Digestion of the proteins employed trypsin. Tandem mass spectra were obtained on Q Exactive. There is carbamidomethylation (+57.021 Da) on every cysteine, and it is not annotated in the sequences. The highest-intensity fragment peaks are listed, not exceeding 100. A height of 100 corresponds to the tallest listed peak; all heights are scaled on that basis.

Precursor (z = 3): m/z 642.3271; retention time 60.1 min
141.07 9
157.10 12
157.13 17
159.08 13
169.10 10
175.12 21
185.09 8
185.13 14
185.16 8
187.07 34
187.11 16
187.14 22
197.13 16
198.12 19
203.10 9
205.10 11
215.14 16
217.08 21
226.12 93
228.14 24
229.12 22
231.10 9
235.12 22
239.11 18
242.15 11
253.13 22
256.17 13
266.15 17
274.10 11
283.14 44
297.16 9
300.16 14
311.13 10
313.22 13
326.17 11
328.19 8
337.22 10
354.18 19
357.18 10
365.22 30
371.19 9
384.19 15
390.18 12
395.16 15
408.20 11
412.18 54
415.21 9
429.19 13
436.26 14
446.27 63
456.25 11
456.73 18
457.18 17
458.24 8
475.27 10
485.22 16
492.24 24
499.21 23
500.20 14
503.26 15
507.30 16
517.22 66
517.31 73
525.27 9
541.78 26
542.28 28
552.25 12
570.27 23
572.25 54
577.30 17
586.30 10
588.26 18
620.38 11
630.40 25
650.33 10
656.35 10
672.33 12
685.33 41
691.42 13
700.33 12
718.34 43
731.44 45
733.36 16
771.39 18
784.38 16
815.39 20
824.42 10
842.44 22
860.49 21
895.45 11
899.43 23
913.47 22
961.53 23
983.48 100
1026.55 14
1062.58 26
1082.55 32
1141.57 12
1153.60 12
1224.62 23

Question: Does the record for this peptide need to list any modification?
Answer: No modification to report.

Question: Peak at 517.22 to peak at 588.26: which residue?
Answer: They sit 71.04 apart, and that matches alanine (A) (residue mass 71.04).

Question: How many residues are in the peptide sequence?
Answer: 20 residues.

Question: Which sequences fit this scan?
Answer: VGALDFDPPAVAALAPQGES
Conf.: confident, 99%
Other possibilities: none in contention

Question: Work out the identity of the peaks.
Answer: 157.10 b2, 217.08 y2-H2O, 228.14 b3, 242.15 int GAL, 256.17 int AAL, 266.15 int PPA, 274.10 y3-H2O, 283.14 int PQG, 297.16 int APQ, 300.16 int ALD, 354.18 int APQG, 357.18 int GALD, 365.22 int PPAV, 412.18 int PQGE, 436.26 int PPAVA, 456.25 b5, 499.21 y5-H2O, 500.20 y5-NH3, 507.30 int PPAVAA, 517.22 y5, 588.26 y6, 700.33 b7-H2O, 718.34 b7, 815.39 b8, 983.48 b10, 1082.55 b11, 1153.60 b12, 1224.62 b13